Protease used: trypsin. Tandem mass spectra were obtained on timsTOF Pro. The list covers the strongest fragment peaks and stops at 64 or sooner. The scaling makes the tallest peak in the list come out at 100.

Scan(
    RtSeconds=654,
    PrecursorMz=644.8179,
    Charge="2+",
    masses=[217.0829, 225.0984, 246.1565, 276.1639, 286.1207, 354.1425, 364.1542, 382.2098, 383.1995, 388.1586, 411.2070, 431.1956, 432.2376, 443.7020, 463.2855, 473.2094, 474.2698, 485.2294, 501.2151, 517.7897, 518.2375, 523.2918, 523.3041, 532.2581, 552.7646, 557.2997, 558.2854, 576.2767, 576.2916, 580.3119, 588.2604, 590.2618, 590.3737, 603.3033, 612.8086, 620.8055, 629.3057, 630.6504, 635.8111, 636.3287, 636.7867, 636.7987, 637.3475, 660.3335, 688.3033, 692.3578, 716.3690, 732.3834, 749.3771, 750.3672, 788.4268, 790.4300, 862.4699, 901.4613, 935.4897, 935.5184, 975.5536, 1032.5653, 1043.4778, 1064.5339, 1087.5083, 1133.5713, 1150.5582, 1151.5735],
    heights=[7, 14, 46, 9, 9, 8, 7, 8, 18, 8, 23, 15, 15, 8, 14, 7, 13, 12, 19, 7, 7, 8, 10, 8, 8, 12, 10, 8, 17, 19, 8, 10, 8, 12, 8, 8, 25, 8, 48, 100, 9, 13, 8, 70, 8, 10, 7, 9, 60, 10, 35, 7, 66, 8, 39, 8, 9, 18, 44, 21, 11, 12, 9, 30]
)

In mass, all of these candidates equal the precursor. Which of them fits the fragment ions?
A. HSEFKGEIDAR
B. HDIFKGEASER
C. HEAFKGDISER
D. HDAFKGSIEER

Candidate A: HSEFKGEIDAR.

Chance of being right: 99%
Fragment assignments: 217.0829 (int. SE) | 225.0984 (b_2) | 246.1565 (y_2) | 354.1425 (b_3) | 364.1542 (int. SEF) | 474.2698 (y_4) | 501.2151 (b_4) | 576.2916 (y_10++) | 603.3033 (y_5) | 629.3057 (b_5) | 635.8111 (prec-H2O++) | 660.3335 (y_6) | 788.4268 (y_7) | 935.4897 (y_8) | 1043.4778 (b_9) | 1064.5339 (y_9) | 1133.5713 (y_10-H2O) | 1151.5735 (y_10)